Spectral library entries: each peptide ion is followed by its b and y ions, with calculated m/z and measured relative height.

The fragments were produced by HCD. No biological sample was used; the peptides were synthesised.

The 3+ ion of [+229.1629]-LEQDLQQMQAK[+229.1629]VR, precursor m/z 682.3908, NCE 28
#1 175.119,17.0 "y1"
#2 343.254,11.0 "b1"
#3 351.745,2.0 "y4 2+"
#4 415.774,3.0 "y5 2+"
#5 472.297,10.0 "b2"
#6 481.294,3.0 "y6 2+"
#7 545.324,6.0 "y7 2+"
#8 600.355,6.0 "b3"
#9 609.353,3.0 "y8 2+"
#10 665.895,100.0 "y9 2+"
#11 702.482,4.0 "y4"
#12 715.382,56.0 "b4"
#13 723.408,4.0 "y10 2+"
#14 787.438,18.0 "y11 2+"
#15 828.466,10.0 "b5"
#16 830.541,4.0 "y5"
#17 851.959,19.0 "y12 2+"
#18 886.492,7.0 "b11 2+"
#19 936.027,16.0 "b12 2+"
#20 956.525,5.0 "b6"
#21 961.581,3.0 "y6"
#22 1084.584,3.0 "b7"

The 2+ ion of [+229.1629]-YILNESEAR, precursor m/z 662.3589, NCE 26
#1 175.119,24.0 "y1"
#2 246.156,100.0 "y2"
#3 393.234,29.0 "b1"
#4 462.231,34.0 "y4"
#5 506.318,23.0 "b2"
#6 591.273,3.0 "y5"
#7 619.402,17.0 "b3"
#8 705.316,11.0 "y6"
#9 733.445,11.0 "b4"
#10 818.400,25.0 "y7"
#11 862.487,38.0 "b5"
#12 931.484,39.0 "y8"
#13 949.519,12.0 "b6"
#14 1078.562,82.0 "b7"
#15 1149.599,22.0 "b8"

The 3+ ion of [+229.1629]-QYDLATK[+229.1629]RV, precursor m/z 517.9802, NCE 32
#1 316.226,1.0 "y3 2+"
#2 358.229,4.0 "b1"
#3 402.269,1.0 "y5 2+"
#4 458.811,100.0 "y6 2+"
#5 516.324,2.0 "y7 2+"
#6 521.292,2.0 "b2"
#7 597.856,4.0 "y8 2+"
#8 636.319,53.0 "b3"
#9 639.877,4.0 "b7 2+"
#10 749.403,4.0 "b4"
#11 820.440,1.0 "b5"

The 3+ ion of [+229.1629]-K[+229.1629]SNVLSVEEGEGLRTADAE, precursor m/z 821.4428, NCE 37
#1 148.060,11.0 "y1"
#2 219.098,3.0 "y2"
#3 294.218,6.0 "b1 2+"
#4 337.734,8.0 "b2 2+"
#5 394.755,100.0 "b3 2+"
#6 444.289,86.0 "b4 2+"
#7 500.831,86.0 "b5 2+"
#8 544.347,90.0 "b6 2+"
#9 587.428,11.0 "b1"
#10 593.882,22.0 "b7 2+"
#11 658.403,29.0 "b8 2+"
#12 662.310,4.0 "y6"
#13 674.460,3.0 "b2"
#14 722.924,14.0 "b9 2+"
#15 751.435,11.0 "b10 2+"
#16 775.394,2.0 "y7"
#17 788.503,14.0 "b3"
#18 815.956,7.0 "b11 2+"
#19 832.416,24.0 "y8"
#20 844.467,10.0 "b12 2+"
#21 887.571,13.0 "b4"
#22 901.009,3.0 "b13 2+"
#23 961.458,4.0 "y9"
#24 1000.656,7.0 "b5"
#25 1018.480,29.0 "y10"
#26 1087.688,5.0 "b6"
#27 1122.615,4.0 "b17 2+"
#28 1147.523,22.0 "y11"
#29 1276.565,19.0 "y12"
#30 1375.634,9.0 "y13"
#31 1462.666,15.0 "y14"
#32 1575.750,5.0 "y15"

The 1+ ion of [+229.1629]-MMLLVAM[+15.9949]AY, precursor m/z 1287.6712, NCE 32
#1 361.211,12.0 "b1"
#2 492.251,30.0 "b2"
#3 605.335,68.0 "b3"
#4 718.419,100.0 "b4"
#5 817.488,69.0 "b5"
#6 888.525,49.0 "b6"
#7 1035.560,9.0 "b7"
#8 1106.597,4.0 "b8"

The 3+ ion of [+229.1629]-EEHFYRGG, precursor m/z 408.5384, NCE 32
#1 289.162,4.0 "y3"
#2 313.161,17.0 "b3 2+"
#3 359.213,26.0 "b1"
#4 368.680,5.0 "y6 2+"
#5 386.695,3.0 "b4 2+"
#6 433.201,1.0 "y7 2+"
#7 452.225,51.0 "y4"
#8 488.255,82.0 "b2"
#9 599.294,100.0 "y5"
#10 625.314,21.0 "b3"
#11 736.353,6.0 "y6"
#12 772.383,1.0 "b4"
#13 865.395,3.0 "y7"

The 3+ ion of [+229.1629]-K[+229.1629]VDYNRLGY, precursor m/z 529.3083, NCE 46
#1 182.081,16.0 "y1"
#2 239.103,8.0 "y2"
#3 294.218,11.0 "b1 2+"
#4 343.752,6.0 "b2 2+"
#5 352.187,1.0 "y3"
#6 401.265,100.0 "b3 2+"
#7 482.797,9.0 "b4 2+"
#8 508.288,6.0 "y4"
#9 539.818,21.0 "b5 2+"
#10 587.428,3.0 "b1"
#11 622.331,28.0 "y5"
#12 785.394,35.0 "y6"
#13 801.523,4.0 "b3"
#14 900.421,5.0 "y7"
#15 999.489,5.0 "y8"
#16 1078.630,1.0 "b5"